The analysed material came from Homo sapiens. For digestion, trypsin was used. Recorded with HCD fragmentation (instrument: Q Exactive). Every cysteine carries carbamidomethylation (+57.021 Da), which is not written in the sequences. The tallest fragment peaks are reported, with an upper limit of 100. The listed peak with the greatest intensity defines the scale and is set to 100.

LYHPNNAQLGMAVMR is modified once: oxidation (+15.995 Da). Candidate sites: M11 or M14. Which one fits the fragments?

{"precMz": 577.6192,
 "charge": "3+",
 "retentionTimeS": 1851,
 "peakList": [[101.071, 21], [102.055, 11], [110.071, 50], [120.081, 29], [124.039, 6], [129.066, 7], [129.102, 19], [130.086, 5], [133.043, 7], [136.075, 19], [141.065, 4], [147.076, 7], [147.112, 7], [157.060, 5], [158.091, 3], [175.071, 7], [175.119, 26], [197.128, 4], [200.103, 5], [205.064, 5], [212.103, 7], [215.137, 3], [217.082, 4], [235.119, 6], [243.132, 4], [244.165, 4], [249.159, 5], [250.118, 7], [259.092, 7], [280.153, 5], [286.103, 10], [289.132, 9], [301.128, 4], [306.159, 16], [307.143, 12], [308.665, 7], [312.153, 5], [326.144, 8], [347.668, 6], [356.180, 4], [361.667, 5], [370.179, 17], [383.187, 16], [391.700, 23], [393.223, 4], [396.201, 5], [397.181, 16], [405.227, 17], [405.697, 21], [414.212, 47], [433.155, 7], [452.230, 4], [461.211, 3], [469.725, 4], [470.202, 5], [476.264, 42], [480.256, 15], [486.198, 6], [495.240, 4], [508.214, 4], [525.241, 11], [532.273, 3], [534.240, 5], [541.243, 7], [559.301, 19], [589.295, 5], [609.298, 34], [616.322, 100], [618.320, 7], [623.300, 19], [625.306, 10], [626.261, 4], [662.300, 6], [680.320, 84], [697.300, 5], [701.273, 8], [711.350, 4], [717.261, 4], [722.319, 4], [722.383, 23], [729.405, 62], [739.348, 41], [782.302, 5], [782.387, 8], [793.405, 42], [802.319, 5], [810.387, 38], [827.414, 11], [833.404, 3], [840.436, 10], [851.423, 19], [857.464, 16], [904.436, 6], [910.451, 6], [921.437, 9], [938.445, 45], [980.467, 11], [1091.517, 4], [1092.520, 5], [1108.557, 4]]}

The modification must be on M11, not on M14, to fit y2 at 306.159, y3 at 405.227 and y4 at 476.264. site: M11 | peptide: LYHPNNAQLGM(+15.99)AVMR.

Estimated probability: 0.99
Ion assignments:
175.119	y1 +R
306.159	y2 +M
405.227	y3 +V
476.264	y4 +A
623.300	y5 +M(+15.99)
312.153	y5 2+
680.320	y6 +G
793.405	y7 +L
414.212	b3 +LYH
625.306	b5 +PN
739.348	b6 +N
370.179	b6 2+
810.387	b7 +A
405.697	b7 2+
938.445	b8 +Q
469.725	b8 2+
1108.557	b10 +LG
158.091	y1-NH3
289.132	y2-NH3
559.301	y5-CH4SO
280.153	y5-CH4SO 2+
616.322	y6-CH4SO
729.405	y7-CH4SO
857.464	y8-CH4SO
904.436	y8-NH3
396.201	b3-H2O
722.319	b6-NH3
361.667	b6-NH3 2+
397.181	b7-NH3 2+
461.211	b8-NH3 2+
1091.517	b10-NH3
249.159	a2
910.451	a8
200.103	int AQ
205.064	int GM(+15.99)
212.103	int PN
235.119	int HP
301.128	int YH
326.144	int PNN
525.241	int PNNAQ
101.071	imm. Q
110.071	imm. H
136.075	imm. Y
1092.520	b10-NH3 iso1